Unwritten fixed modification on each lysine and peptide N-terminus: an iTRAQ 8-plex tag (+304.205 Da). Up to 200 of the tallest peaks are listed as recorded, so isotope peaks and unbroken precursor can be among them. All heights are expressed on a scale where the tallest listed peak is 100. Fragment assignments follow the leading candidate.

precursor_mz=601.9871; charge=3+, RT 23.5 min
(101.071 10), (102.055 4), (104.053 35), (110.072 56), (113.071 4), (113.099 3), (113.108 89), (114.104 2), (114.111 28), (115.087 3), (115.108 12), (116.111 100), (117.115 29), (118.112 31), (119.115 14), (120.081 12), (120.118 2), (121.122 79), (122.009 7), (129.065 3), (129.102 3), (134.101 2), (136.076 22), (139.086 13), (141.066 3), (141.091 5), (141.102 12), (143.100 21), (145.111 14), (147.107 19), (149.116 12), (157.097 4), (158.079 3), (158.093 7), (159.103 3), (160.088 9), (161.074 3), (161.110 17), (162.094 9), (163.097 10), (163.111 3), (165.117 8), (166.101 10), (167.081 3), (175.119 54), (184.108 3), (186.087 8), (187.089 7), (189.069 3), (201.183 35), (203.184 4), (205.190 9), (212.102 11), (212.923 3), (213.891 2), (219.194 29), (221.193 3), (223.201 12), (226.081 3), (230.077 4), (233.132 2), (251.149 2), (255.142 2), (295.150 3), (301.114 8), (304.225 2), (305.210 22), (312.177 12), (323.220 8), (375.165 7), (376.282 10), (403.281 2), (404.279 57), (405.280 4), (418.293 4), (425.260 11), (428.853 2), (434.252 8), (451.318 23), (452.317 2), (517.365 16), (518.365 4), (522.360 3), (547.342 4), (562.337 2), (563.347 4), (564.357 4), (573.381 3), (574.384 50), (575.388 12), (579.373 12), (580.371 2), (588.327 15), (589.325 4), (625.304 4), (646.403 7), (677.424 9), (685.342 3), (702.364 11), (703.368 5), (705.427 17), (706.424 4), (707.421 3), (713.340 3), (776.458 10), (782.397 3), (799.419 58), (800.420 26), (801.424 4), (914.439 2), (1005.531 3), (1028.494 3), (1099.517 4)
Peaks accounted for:
mz,ion
104.053,M immonium
110.072,H immonium
113.108,tag reporter
114.104,tag reporter
114.111,tag reporter
115.108,tag reporter
116.111,tag reporter
117.115,tag reporter
118.112,tag reporter
119.115,tag reporter
120.118,tag reporter
121.122,tag reporter
136.076,Y immonium
158.093,y1-NH3
161.074,int GM-CO
175.119,y1
184.108,int PN-CO
186.087,int AN
189.069,int GM
212.102,int PN
230.077,int ND
251.149,int LH
295.150,y2-NH3
301.114,int AND
305.210,tag ion
312.177,y2
375.165,int PNY
376.282,a1
404.279,b1
405.280,b1 M+1
425.260,y3
517.365,b2
518.365,b2 M+1
574.384,b3
575.388,b3 M+1
588.327,y4
589.325,y4 M+1
625.304,int PNYLH
685.342,y5-NH3
702.364,y5
703.368,y5 M+1
705.427,b4
706.424,b4 M+1
707.421,b4 M+2
776.458,b5
782.397,y6-NH3
799.419,y6
800.420,y6 M+1
801.424,y6 M+2
914.439,y7
1005.531,b7
1028.494,y8
1099.517,y9
Likeliest peptide: VLGMANDPNYLHR
Probability correct: 0.99
PTMs: only the fixed ones; Elemental formula: C72[13C]7H126N23[15N]O22S; Intensity explained: 69%; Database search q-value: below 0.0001; Neutral mass: 1802.939 Da; Order taken from the database: none

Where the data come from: Derived from Acanthochromis polyacanthus. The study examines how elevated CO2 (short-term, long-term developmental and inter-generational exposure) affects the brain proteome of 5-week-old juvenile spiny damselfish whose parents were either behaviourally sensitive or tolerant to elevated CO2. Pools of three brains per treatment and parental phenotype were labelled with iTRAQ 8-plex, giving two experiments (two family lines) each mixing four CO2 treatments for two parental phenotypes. Proteins were cut into peptides with trypsin. Spectrometer: Q Exactive HF.